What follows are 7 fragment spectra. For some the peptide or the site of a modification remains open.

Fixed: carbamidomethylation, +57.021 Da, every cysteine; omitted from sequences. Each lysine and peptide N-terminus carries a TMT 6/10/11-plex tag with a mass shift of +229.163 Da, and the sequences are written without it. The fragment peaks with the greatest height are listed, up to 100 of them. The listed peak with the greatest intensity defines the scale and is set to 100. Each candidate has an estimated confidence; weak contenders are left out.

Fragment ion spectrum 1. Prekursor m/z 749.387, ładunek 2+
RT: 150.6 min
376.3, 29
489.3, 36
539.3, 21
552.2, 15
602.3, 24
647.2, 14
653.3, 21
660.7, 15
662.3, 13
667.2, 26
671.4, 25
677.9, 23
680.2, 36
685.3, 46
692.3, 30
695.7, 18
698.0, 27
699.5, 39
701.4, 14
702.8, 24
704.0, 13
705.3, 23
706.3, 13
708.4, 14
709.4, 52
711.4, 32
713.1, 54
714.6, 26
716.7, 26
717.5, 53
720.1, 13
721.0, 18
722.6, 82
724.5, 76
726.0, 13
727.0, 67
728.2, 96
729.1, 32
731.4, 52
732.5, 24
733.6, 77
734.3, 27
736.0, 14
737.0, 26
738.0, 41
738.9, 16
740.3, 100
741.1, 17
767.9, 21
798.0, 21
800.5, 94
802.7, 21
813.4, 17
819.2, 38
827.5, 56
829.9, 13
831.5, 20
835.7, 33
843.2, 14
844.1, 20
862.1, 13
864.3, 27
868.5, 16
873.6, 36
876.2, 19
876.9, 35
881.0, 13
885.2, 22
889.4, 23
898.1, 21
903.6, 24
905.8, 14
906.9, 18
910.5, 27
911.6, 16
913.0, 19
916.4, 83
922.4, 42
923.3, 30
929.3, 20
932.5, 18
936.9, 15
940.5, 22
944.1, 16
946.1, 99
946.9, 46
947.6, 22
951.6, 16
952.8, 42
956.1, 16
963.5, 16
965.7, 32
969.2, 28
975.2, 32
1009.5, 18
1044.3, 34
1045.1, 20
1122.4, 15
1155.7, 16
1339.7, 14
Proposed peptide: not identified
Measured neutral mass: 1496.759 Da

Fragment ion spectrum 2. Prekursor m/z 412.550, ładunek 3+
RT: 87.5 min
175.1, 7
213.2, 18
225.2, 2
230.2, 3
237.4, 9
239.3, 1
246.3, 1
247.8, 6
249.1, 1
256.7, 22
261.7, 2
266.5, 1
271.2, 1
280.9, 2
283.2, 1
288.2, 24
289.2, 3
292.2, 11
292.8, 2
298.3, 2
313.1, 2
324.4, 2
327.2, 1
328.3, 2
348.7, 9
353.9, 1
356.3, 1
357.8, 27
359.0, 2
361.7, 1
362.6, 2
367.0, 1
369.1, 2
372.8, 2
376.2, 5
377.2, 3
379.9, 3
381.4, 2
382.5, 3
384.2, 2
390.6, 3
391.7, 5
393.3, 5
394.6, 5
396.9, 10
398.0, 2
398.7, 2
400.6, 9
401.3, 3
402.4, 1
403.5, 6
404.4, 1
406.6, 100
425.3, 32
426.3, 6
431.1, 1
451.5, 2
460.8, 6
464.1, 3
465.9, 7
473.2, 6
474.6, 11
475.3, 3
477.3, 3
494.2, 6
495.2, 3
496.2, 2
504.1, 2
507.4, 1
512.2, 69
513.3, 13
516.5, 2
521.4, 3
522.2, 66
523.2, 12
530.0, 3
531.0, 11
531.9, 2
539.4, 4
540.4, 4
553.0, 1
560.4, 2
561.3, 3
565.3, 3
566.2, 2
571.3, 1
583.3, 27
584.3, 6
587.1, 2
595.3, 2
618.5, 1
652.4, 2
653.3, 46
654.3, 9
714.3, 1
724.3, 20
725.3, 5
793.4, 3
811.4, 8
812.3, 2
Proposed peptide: M(ox)TVM(ox)SHLR - uncertain
Measured neutral mass: 1234.628 Da
Peak identities: 175.1 = y1 | 288.2 = y2 | 425.3 = y3 | 213.2 = y3++ | 512.2 = y4 | 256.7 = y4++ | 724.3 = b4 | 811.4 = b5 | 474.6 = b6++ | 793.4 = b5-H2O | 522.2 = b7-H2O++ | 426.3 = y3 iso1 | 513.3 = y4 iso1 | 725.3 = b4 iso1 | 812.3 = b5 iso1

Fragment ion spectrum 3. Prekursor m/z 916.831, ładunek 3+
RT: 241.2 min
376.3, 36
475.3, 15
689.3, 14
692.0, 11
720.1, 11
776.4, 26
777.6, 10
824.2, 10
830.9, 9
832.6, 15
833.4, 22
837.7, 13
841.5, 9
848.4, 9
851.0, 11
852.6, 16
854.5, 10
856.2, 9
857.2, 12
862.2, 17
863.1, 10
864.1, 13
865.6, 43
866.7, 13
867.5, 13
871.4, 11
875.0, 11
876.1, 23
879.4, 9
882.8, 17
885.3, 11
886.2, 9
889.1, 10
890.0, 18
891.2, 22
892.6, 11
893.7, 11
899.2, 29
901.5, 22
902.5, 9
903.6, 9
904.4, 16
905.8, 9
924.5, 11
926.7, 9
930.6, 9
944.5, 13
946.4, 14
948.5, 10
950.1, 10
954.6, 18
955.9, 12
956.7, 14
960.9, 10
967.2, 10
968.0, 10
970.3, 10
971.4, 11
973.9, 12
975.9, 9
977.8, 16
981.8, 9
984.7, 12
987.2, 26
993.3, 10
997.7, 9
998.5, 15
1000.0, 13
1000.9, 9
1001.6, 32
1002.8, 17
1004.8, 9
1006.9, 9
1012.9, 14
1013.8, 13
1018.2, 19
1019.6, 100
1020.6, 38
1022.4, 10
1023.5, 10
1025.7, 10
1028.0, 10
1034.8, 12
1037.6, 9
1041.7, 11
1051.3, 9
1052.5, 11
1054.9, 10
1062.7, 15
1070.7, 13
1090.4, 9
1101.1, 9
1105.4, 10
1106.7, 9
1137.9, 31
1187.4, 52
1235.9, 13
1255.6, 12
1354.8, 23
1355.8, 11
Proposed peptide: unknown
Measured neutral mass: 2747.471 Da

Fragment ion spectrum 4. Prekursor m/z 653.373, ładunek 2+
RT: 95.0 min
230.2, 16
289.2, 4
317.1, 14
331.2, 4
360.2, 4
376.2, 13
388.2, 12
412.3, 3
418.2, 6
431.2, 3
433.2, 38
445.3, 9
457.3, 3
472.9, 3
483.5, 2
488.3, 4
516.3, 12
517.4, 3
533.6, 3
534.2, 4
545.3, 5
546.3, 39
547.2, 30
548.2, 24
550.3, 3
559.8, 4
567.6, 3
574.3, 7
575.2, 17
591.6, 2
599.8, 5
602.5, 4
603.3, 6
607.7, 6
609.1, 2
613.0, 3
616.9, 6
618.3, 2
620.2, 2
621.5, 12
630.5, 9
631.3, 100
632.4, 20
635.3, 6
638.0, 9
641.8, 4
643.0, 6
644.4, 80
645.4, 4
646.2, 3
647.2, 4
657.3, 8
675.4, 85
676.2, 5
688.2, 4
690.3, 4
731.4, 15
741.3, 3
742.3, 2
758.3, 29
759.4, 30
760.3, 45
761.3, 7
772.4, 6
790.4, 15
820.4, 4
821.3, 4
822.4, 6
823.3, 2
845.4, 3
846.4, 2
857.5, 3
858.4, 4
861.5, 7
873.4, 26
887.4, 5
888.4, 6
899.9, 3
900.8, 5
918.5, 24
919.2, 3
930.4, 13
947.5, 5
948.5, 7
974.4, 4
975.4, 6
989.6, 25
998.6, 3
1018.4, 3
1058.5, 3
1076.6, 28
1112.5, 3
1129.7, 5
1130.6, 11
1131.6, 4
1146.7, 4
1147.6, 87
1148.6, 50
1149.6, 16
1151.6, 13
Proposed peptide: unidentified
Measured neutral mass: 1304.731 Da

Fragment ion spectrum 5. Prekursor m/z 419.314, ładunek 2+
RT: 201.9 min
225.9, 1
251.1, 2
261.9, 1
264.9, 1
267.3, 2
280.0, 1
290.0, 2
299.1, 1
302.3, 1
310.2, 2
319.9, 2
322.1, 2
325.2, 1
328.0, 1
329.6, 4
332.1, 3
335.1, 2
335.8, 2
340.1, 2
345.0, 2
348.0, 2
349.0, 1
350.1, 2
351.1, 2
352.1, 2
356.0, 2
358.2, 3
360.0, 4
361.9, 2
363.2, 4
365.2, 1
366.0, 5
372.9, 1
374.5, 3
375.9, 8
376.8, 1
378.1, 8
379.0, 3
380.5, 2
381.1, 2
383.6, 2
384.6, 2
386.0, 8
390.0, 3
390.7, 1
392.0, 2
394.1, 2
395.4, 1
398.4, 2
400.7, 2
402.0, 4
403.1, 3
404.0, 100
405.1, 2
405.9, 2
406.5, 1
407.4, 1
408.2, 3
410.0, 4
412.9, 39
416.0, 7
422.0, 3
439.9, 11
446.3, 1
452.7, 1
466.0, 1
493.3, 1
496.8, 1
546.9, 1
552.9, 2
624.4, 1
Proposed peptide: unidentified
Measured neutral mass: 836.613 Da

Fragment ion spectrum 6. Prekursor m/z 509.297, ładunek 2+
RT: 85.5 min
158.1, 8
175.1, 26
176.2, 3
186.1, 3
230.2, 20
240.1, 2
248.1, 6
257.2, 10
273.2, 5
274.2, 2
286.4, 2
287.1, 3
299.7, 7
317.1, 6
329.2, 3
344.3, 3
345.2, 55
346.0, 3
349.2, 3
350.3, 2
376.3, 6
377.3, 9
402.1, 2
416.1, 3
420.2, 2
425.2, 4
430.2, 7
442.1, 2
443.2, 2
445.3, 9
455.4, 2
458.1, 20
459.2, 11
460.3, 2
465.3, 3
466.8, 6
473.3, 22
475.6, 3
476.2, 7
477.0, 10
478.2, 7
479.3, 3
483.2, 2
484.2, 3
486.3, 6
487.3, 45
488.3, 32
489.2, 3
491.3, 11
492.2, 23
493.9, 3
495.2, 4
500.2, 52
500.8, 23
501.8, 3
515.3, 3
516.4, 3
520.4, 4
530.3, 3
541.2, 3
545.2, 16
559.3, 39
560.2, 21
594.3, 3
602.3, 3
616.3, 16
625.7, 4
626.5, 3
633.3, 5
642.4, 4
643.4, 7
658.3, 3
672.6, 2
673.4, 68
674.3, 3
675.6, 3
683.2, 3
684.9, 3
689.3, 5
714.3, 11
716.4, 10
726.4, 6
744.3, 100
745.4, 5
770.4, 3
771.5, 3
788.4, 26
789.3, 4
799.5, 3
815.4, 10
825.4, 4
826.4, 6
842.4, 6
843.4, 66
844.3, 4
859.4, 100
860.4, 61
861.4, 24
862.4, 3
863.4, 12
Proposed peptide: ENSLAVR - uncertain
Measured neutral mass: 1016.579 Da
Peak identities: 175.1 = y1 | 345.2 = y3 | 458.1 = y4 | 545.2 = y5 | 473.3 = b2 | 560.2 = b3 | 673.4 = b4 | 744.3 = b5 | 843.4 = b6 | 158.1 = y1-NH3 | 257.2 = y2-NH3 | 726.4 = b5-H2O | 825.4 = b6-H2O | 826.4 = b6-NH3 | 445.3 = a2 | 716.4 = a5 | 815.4 = a6 | 500.2 = p-H2O++ | 674.3 = b4 iso1 | 745.4 = b5 iso1 | 844.3 = b6 iso1

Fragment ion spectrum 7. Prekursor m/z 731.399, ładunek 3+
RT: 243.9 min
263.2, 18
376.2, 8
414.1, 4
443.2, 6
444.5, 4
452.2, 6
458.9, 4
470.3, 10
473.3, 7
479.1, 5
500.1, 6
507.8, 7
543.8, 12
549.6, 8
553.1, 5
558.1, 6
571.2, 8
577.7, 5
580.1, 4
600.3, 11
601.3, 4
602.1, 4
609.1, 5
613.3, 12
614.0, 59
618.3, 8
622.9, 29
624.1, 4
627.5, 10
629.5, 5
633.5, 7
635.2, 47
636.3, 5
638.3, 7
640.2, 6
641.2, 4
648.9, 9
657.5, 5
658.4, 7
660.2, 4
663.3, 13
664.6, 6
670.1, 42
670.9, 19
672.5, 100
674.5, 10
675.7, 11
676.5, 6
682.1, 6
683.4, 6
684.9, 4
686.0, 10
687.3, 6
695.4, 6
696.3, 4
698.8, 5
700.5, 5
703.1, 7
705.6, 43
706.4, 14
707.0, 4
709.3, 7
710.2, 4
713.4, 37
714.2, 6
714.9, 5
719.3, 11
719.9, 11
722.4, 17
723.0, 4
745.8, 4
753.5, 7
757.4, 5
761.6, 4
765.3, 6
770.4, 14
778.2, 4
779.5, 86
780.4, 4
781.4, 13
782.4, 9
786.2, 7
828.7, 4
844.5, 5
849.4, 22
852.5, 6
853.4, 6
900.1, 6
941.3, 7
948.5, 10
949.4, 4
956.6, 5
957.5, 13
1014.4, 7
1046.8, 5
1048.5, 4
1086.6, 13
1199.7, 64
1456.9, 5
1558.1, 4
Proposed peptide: none found
Measured neutral mass: 2191.175 Da

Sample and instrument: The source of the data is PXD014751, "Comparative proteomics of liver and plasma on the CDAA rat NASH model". Sampled organism(s): Rattus norvegicus. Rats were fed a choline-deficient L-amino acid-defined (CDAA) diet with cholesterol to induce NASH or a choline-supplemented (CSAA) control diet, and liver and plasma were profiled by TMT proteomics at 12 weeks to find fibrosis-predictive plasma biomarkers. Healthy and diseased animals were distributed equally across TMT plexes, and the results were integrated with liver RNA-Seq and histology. The sample: strain: Han Wistar (RjHan:WI); time: 12 weeks on diet; diet: CDAA and CSAA animals mixed in one TMT plex. The digesting enzyme was trypsin. Fragmentation was carried out by CID, with Orbitrap Fusion Lumos as the instrument. MS2 resolution: low (0.5 m/z tolerance).